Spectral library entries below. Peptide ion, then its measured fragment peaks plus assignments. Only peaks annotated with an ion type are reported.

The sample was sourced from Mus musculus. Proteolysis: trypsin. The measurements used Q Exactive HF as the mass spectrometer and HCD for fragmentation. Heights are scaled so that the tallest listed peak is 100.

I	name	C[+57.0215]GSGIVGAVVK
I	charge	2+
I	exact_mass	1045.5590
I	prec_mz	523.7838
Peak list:
[84.081, 30] [imm K-NH3], [86.097, 100] [imm L/I], [101.071, 6] [internal GA-CO], [129.066, 4] [internal GA], [129.102, 48] [y1-H2O]
[130.087, 20] [y1-NH3], [133.043, 26] [a1], [147.112, 38] [y1], [190.064, 12] [a2], [218.059, 24] [b2]
[228.135, 9] [internal VGA], [246.181, 20] [y2], [258.145, 6] [internal SGI], [305.091, 19] [b3], [327.202, 12] [internal GIVG]
[344.102, 7] [b4-H2O], [345.249, 5] [y3], [362.113, 6] [b4], [473.308, 27] [y5], [514.781, 8] [precursor-H2O(2+)]
[572.375, 30] [y6], [685.461, 7] [y7], [742.479, 18] [y8], [829.513, 18] [y9], [886.533, 6] [y10]
//
Match confidence: probable

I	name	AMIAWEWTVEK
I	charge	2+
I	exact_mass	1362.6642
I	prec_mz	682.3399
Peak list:
[102.055, 11] [imm E], [104.053, 9] [imm M], [129.102, 75] [y1-H2O], [130.086, 15] [y1-NH3], [147.113, 20] [y1]
[157.133, 14] [internal IA-CO], [159.091, 21] [imm W], [173.129, 9] [internal TV-CO], [175.090, 64] [a2], [185.128, 11] [internal IA]
[201.123, 14] [internal TV], [203.085, 100] [b2], [217.136, 11] [internal MI-CO], [229.118, 9] [internal VE], [245.130, 7] [internal MI]
[258.145, 10] [y2-H2O], [276.155, 11] [y2], [316.127, 11] [internal WE], [316.168, 35] [b3], [375.226, 18] [y3]
[387.208, 8] [b4], [476.270, 22] [y4], [502.209, 6] [internal WEW], [662.351, 30] [y5], [773.377, 9] [y6-H2O]
[791.394, 33] [y6], [977.472, 61] [y7], [1048.507, 65] [y8], [1161.581, 17] [y9]
//
Match confidence: secure

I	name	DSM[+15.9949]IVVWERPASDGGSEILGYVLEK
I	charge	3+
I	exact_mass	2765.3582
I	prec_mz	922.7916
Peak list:
[258.145, 15] [y2-H2O], [276.155, 16] [y2], [332.090, 28] [b3-H2O], [350.101, 100] [b3], [389.240, 22] [y3]
[435.192, 14] [a4], [463.185, 50] [b4], [488.308, 16] [y4], [534.263, 10] [a5], [544.242, 11] [b5-H2O]
[562.255, 35] [b5], [661.318, 13] [b6], [708.395, 36] [y6], [821.478, 28] [y7], [895.965, 14] [y17(2+)]
[896.473, 23] [y17(2+) isotope], [960.478, 15] [y18(2+)], [1053.532, 56] [y19(2+)], [1103.069, 62] [y20(2+)], [1132.543, 13] [b9]
[1152.604, 47] [y21(2+)], [1209.124, 15] [y22(2+)], [1264.680, 25] [y12]
//
Match confidence: secure

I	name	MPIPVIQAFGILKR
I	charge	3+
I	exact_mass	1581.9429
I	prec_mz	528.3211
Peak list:
[120.081, 43] [imm F], [169.133, 53] [internal PV-CO], [175.119, 31] [y1], [183.149, 47] [internal PI-CO], [197.128, 67] [internal PV]
[201.105, 13] [a2], [211.144, 19] [internal PI], [242.150, 11] [internal IQ], [303.214, 9] [y2], [310.212, 21] [internal IPV]
[313.188, 6] [internal IQA], [342.184, 54] [b3], [367.237, 7] [y6(2+)], [407.266, 5] [internal PIPV], [414.596, 12] [y11(3+)]
[416.297, 18] [y3], [438.271, 12] [internal PVIQ], [458.275, 8] [y8-NH3(2+)], [466.789, 5] [y8(2+)], [509.309, 11] [internal PVIQA]
[523.330, 22] [y9(2+)], [538.306, 18] [b5], [572.862, 8] [y10(2+)], [586.403, 57] [y5], [621.389, 100] [y11(2+)]
[651.386, 9] [b6], [677.928, 6] [y12(2+)], [733.472, 48] [y6], [804.509, 61] [y7], [850.483, 6] [b8]
[915.541, 10] [y8-NH3], [932.568, 52] [y8], [1045.651, 49] [y9], [1144.726, 7] [y10], [1241.774, 18] [y11]
//
Match confidence: secure

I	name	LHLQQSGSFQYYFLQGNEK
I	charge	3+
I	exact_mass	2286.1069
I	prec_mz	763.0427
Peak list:
[223.155, 7] [a2], [242.149, 10] [internal LQ], [251.150, 27] [b2], [258.145, 7] [y2-H2O], [283.143, 15] [internal YF-CO]
[299.138, 15] [internal YY-CO], [311.137, 8] [internal YF], [327.132, 12] [internal YY], [364.234, 16] [b3], [390.197, 11] [y3]
[447.219, 56] [y4], [492.294, 13] [b4], [557.267, 13] [y5-H2O], [558.252, 38] [y5-NH3], [563.783, 7] [b10(2+)]
[575.278, 34] [y5], [620.353, 18] [b5], [636.305, 13] [b11-H2O(2+)], [645.313, 9] [b11(2+)], [645.817, 9] [b11(2+) isotope]
[671.337, 6] [y6-NH3], [688.361, 63] [y6], [690.357, 8] [b6-NH3], [707.389, 10] [b6], [746.385, 8] [b7-H2O]
[818.412, 13] [y7-NH3], [833.426, 39] [b8-H2O], [835.431, 100] [y7], [851.436, 42] [b8], [980.493, 21] [b9-H2O]
[998.493, 94] [b9], [1126.560, 47] [b10], [1161.556, 55] [y9], [1272.596, 16] [b11-NH3], [1289.627, 31] [b11]
[1452.679, 8] [b12]
//
Match confidence: secure